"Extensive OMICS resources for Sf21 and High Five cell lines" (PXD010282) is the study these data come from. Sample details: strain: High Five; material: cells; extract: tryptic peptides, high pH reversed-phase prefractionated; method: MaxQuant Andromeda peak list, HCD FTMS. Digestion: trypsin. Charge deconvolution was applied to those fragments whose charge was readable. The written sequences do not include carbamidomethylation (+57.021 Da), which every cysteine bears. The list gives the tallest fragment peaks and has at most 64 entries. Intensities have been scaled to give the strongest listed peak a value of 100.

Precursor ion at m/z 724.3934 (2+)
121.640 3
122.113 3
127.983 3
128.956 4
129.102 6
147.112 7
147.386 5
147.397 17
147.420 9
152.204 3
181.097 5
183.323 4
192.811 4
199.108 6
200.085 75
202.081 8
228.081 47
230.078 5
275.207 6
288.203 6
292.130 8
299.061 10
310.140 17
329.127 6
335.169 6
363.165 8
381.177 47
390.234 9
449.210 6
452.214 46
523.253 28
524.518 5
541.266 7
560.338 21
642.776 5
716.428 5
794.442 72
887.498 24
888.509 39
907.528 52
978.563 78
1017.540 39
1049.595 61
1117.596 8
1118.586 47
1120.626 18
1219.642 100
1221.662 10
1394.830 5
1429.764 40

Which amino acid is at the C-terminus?
Lysine (K).

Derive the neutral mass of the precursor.
1446.772 Da = 2 × (m/z − 1.00728).

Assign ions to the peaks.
[(147.112, "y1 +K"), (275.207, "y2 +K"), (390.234, "y3 +D"), (560.338, "y5 +GL"), (794.442, "y7 +AY"), (907.528, "y8 +I"), (978.563, "y9 +A"), (1049.595, "y10 +A"), (1120.626, "y11 +A"), (1221.662, "y12 +T"), (541.266, "b6"), (129.102, "y1-H2O"), (310.140, "b3-H2O"), (381.177, "b4-H2O"), (452.214, "b5-H2O"), (523.253, "b6-H2O"), (199.108, "a2"), (292.130, "internal AYG")]

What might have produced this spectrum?
EPTAAAIAYGLDKK
Reliability: 0.99
Close rivals: -